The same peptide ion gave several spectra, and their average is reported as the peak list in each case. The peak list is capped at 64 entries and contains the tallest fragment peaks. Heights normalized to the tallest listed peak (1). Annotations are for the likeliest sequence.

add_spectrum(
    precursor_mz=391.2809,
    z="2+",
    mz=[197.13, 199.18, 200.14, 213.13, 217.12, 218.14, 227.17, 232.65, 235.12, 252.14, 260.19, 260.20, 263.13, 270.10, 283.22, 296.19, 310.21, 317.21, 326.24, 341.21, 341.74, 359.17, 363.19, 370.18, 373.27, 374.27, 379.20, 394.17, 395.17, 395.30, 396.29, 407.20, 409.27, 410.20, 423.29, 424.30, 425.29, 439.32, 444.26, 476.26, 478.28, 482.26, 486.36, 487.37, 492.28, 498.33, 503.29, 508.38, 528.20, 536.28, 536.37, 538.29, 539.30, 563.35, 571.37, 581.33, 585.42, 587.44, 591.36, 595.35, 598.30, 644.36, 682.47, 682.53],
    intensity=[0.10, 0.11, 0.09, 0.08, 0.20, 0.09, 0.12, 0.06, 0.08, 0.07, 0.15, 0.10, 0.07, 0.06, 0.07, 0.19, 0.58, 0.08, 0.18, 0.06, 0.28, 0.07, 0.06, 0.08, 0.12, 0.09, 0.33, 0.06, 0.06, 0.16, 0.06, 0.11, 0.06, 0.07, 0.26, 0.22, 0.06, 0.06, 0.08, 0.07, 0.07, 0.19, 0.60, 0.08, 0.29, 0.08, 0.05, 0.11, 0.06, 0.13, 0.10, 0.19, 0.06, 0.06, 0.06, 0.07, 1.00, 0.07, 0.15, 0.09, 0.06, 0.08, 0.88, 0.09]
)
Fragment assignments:
ion	m/z
y(3) +LLK	373.27
y(4) +L	486.36
y(5) +V	585.42
y(6) +P	682.47
y(6)++	341.74
b(2) +VP	197.13
b(3) +V	296.19
b(4) +L	409.27
internal-PVL	310.21
internal-VLL	326.24
internal-PVLL	423.29
internal-VLLL	439.32
internal-PVLLL	536.37
Sequence: VPVLLLK
Certainty: 98%
Cleavages seen: 4 of 6; Order not shown by the fragments: L5-K7

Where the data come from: Species sampled: Zea mays. Precursors were fragmented using CID.